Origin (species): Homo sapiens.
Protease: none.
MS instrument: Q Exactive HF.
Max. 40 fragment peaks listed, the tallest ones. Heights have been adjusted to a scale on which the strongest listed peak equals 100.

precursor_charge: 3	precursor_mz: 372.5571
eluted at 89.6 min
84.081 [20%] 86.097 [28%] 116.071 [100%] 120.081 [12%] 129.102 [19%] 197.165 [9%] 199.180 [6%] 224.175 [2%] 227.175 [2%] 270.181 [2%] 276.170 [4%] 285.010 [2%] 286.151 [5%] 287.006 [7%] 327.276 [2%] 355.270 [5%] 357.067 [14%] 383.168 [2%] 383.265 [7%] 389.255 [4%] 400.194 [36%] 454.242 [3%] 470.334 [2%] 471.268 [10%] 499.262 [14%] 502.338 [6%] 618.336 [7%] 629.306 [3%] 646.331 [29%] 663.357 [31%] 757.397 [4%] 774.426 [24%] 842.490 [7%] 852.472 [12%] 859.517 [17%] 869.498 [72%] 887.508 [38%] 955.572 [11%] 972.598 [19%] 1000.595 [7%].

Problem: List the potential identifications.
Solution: RENVFKLLP (prob. 0.99)

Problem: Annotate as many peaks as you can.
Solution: immonium K-NH3 (84.081); immonium L/I (86.097); y1 (116.071); immonium F (120.081); internal-LL-CO (199.180); internal-LL (227.175); internal-FK (276.170); b2 (286.151); internal-KLL (355.270); b3-NH3 (383.168); internal-FKL (389.255); b3 (400.194); y4 (470.334); a4 (471.268); b4 (499.262); internal-FKLL (502.338); a5 (618.336); b5-NH3 (629.306); b5 (646.331); b6-NH3 (757.397); b6 (774.426); a7 (859.517); b7-H2O (869.498); b7 (887.508); a8 (972.598); b8 (1000.595)